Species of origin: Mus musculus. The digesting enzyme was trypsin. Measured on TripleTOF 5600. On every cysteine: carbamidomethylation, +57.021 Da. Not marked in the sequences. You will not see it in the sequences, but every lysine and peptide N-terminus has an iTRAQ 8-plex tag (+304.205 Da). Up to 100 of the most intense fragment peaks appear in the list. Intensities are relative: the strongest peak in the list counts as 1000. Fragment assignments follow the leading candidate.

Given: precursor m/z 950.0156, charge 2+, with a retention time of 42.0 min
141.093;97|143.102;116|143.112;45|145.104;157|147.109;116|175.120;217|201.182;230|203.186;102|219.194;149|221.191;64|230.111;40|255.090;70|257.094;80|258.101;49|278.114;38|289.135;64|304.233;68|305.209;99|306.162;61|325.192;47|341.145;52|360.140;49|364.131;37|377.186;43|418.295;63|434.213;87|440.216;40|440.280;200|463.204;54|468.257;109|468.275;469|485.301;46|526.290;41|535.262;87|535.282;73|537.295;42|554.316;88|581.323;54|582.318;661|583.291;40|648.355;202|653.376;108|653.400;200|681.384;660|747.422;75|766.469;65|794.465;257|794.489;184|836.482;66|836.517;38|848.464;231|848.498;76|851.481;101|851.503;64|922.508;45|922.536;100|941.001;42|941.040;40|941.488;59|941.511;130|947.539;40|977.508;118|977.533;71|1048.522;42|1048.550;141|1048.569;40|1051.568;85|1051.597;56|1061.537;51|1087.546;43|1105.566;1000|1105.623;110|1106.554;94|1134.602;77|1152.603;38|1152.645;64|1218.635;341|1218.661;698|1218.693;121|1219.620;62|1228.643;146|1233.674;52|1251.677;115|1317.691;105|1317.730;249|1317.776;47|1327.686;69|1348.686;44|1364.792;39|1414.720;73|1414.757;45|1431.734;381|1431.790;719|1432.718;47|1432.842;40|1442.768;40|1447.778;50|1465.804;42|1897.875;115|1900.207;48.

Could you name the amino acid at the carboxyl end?
Arginine [R].

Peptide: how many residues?
It has 14 residues.

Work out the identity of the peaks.
  1105.57 y10
  1431.79 y13
  1218.66 y11
  582.32 b2
  681.38 b3
  468.28 b1
  794.47 b4
  1317.73 y12
  848.46 y7
  175.12 y1
  648.36 y5
  440.28 a1
  653.40 a3
  1048.55 y9
  941.51 precursor-NH3^2
  977.51 y8
  1251.68 b9
  922.54 b6
  554.32 a2
  434.21 y3
  535.26 y4
  1051.57 b7
  1134.60 b8-H2O
  747.42 y6
  1414.72 y13-NH3
  851.50 b5
  289.14 y2-NH3
  306.16 y2
  1233.67 b9-H2O
  1087.55 y10-H2O
  941.00 precursor-H2O^2
  1465.80 b11
  1364.79 b10
  1152.60 b8

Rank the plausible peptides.
YNVLGAETVLTQMR
Est. probability: 0.99

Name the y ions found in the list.
y1, y2, y3, y4, y5, y6, y7, y8, y9, y10, y11, y12 and y13.

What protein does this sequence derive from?
Heterogeneous nuclear ribonucleoprotein U-like protein 2 (Hnrnpul2, Q00PI9), residues 479 to 492.

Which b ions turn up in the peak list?
b1, b2, b3, b4, b5, b6, b7, b8, b9, b10 and b11.